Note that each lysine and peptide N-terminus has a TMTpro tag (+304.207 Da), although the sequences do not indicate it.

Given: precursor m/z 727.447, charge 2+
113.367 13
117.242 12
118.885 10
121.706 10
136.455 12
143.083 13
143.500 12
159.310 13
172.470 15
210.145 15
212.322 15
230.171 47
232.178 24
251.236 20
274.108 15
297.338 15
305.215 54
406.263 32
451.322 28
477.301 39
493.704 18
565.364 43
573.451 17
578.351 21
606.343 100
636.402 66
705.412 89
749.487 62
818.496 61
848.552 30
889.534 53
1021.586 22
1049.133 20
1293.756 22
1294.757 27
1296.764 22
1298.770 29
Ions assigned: 451.32 is y1, 565.36 is y2, 636.40 is y3, 749.49 is y4, 848.55 is y5, 406.26 is b1, 477.30 is b2, 606.34 is b3, 705.41 is b4, 818.50 is b5, 889.53 is b6, 578.35 is a3, 305.22 is cleaved tag
Putative peptide: TAEVLANK (firm)
Molecular formula: C52[13C]14H114N12[15N]4O19
Bonds covered: 7 of 7
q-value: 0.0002
Source protein: Cytoplasmic dynein 1 heavy chain 1 (Dync1h1, Q9JHU4)
Location: 2059-2066
Species: Mus musculus

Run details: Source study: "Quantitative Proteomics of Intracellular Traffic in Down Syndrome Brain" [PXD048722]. Organism: Mus musculus. Experimental condition: strain: Ts65Dn x B6C3F1 offspring; material: cerebral cortex synaptic fraction; extract: Triton-insoluble synaptic fraction. The proteins had been digested by trypsin. The experiment used Orbitrap Fusion as its mass spectrometer.